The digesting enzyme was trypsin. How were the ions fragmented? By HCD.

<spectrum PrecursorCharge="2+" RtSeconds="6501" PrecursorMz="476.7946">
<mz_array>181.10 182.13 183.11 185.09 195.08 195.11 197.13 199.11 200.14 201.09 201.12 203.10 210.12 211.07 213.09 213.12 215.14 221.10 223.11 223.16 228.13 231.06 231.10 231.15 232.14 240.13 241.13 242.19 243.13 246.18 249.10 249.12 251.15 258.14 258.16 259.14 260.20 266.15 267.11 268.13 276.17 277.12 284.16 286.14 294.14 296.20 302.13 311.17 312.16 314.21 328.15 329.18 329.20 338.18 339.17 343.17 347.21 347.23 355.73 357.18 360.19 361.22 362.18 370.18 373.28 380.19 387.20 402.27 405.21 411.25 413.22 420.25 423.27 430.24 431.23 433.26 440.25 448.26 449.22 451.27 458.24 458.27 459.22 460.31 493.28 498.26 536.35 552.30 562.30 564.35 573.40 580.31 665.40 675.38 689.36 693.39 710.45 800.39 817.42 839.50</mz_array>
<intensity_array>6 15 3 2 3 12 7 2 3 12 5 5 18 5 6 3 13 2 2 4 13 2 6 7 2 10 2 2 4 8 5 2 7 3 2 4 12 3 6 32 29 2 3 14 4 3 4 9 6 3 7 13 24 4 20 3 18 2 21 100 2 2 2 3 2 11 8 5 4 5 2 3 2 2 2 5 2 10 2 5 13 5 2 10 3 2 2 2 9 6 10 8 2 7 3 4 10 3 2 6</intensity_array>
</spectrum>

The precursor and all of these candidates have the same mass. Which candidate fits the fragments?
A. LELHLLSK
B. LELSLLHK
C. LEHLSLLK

Answer: C
The matched b and y ions number 8 for A, 5 for B and 13 for C.

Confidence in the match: high
Ion assignments: 260.20 y2, 373.28 y3, 460.31 y4, 573.40 y5, 710.45 y6, 355.73 y6++, 839.50 y7, 420.25 y7++, 243.13 b2, 380.19 b3, 493.28 b4, 580.31 b5, 693.39 b6, 242.19 y2-H2O, 411.25 y7-H2O++, 362.18 b3-H2O, 562.30 b5-H2O, 675.38 b6-H2O, 215.14 a2, 665.40 a6